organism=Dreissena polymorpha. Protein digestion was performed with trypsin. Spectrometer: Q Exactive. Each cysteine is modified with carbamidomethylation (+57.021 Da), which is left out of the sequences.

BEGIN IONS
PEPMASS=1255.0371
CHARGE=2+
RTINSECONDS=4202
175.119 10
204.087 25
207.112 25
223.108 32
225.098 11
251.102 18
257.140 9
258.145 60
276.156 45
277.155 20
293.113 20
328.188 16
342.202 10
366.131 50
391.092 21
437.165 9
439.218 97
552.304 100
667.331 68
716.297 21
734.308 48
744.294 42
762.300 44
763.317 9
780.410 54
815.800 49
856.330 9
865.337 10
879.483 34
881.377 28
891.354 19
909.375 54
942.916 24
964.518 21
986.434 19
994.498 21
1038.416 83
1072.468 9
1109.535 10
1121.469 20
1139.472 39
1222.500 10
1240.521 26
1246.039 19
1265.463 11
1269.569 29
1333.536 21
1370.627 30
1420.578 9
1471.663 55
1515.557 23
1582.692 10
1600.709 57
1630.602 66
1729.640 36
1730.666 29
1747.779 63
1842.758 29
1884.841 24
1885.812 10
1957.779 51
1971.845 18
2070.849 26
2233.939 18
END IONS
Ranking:
1. SYDATSHFETTCDDVLDLYEK (very high, 99%)
PTMs: only the fixed ones; Calculated mass: 2508.0639 Da; Precursor mass error: -1.7 ppm; From protein: Rab GDP dissociation inhibitor (DPMN_121140, A0A9D4GSZ6); Residues: 404-424; Measured neutral mass: 2508.060 Da
Annotated peaks: 223.108 [a2], 225.098 [internal-SH], 251.102 [b2], 258.145 [y2-H2O], 276.156 [y2], 277.155 [internal-LY], 293.113 [internal-YE], 328.188 [internal-DVL], 342.202 [internal-LDL], 366.131 [b3], 391.092 [internal-CDD], 437.165 [b4], 439.218 [y3], 552.304 [y4], 667.331 [y5], 734.308 [a7], 744.294 [b7-H2O], 762.300 [b7], 780.410 [y6], 815.800 [b14++], 856.330 [b15-H2O++], 865.337 [b15++], 879.483 [y7], 881.377 [a8], 891.354 [b8-H2O], 909.375 [b8], 942.916 [y15++], 986.434 [y16++], 994.498 [y8], 1038.416 [b9], 1072.468 [y18++], 1109.535 [y9], 1121.469 [b10-H2O], 1139.472 [b10], 1222.500 [b11-H2O], 1240.521 [b11], 1246.039 [precursor-H2O++], 1269.569 [y10], 1370.627 [y11], 1471.663 [y12], 1515.557 [b13], 1582.692 [y13-H2O], 1600.709 [y13], 1630.602 [b14], 1729.640 [b15], 1747.779 [y14], 1842.758 [b16], 1884.841 [y15], 1957.779 [b17], 1971.845 [y16], 2070.849 [b18], 2233.939 [b19]